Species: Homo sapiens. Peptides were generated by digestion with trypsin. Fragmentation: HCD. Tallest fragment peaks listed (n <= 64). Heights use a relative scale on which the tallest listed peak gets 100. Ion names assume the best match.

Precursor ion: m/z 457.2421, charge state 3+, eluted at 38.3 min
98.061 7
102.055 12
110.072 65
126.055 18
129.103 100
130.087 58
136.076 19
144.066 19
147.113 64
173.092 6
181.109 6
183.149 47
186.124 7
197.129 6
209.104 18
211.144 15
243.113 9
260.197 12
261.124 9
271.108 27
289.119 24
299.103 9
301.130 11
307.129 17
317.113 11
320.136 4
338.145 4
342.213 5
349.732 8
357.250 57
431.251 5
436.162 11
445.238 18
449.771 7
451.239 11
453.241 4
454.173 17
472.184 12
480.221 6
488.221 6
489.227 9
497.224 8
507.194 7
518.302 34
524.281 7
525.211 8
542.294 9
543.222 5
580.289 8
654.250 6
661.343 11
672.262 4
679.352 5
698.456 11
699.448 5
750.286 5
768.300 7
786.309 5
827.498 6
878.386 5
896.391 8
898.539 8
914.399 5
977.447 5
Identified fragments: 147.113 (y1) | 260.197 (y2) | 357.250 (y3) | 698.456 (y7) | 349.732 (y7++) | 827.498 (y8) | 898.539 (y9) | 449.771 (y9++) | 518.302 (y10++) | 472.184 (b3) | 543.222 (b4) | 672.262 (b5) | 786.309 (b7) | 914.399 (b8) | 129.103 (y1-H2O) | 130.087 (y1-NH3) | 317.113 (b2-H2O) | 454.173 (b3-H2O) | 525.211 (b4-H2O) | 654.250 (b5-H2O) | 768.300 (b7-H2O) | 896.391 (b8-H2O) | 144.066 (a1) | 307.129 (a2) | 451.239 (parent-H2O+++) | 181.109 (internal HA-CO) | 183.149 (internal PI-CO) | 186.124 (internal GK) | 197.129 (internal VP) | 209.104 (internal HA) | 211.144 (internal PI) | 301.130 (internal YH) | 320.136 (internal HAE-H2O) | 338.145 (internal HAE) | 342.213 (internal GGKV) | 102.055 (Imm-E) | 110.072 (Imm-H) | 136.076 (Imm-Y)
Candidates, best first:
* (+42.01)-EYHAEGGKVPIK, very high, 99%
Mods: acetylation on the N-terminus | Chemical formula: C62H96N16O19 | Precursor error: +0.5 ppm | Explained intensity: 75% | From protein: Epidermal growth factor receptor (EGFR, P00533) | Position in protein: 868-879 | Residues the ladder does not order: E1-Y2